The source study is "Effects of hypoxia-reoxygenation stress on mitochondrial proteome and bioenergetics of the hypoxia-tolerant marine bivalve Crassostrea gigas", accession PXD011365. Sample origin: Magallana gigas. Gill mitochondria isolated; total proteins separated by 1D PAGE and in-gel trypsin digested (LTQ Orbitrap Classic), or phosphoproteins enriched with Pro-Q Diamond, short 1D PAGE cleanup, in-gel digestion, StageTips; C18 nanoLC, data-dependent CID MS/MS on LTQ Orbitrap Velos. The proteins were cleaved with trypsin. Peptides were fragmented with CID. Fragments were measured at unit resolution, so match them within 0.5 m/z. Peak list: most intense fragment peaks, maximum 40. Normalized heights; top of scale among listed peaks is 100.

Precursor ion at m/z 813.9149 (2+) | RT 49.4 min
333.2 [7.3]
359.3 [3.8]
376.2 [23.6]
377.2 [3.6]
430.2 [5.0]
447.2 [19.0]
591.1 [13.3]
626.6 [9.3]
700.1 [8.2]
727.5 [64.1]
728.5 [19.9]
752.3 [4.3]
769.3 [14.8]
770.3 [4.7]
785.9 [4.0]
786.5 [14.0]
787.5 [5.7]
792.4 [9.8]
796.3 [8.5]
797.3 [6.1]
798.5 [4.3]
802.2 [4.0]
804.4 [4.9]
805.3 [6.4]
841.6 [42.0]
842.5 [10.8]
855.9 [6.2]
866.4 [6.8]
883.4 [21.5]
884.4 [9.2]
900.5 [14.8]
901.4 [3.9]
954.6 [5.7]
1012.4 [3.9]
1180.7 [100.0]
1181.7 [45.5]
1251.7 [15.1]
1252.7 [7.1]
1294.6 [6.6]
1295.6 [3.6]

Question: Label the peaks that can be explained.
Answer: 333.2 = y(3), 359.3 = b(3)-NH3, 376.2 = b(3), 377.2 = b(3) 13C, 430.2 = b(4)-NH3, 447.2 = b(4), 591.1 = y(11)^2, 626.6 = y(12)^2, 700.1 = y(13)^2, 727.5 = y(7), 728.5 = y(7) 13C, 786.5 = b(7), 787.5 = b(7) 13C, 841.6 = y(8), 842.5 = y(8) 13C, 883.4 = b(8)-NH3, 884.4 = b(8)-NH3 13C, 900.5 = b(8), 901.4 = b(8) 13C, 954.6 = y(9), 1180.7 = y(11), 1181.7 = y(11) 13C, 1251.7 = y(12), 1252.7 = y(12) 13C, 1294.6 = b(12), 1295.6 = b(12) 13C

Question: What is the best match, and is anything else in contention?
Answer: {"NNFAPEINPPTVSAR": 0.99}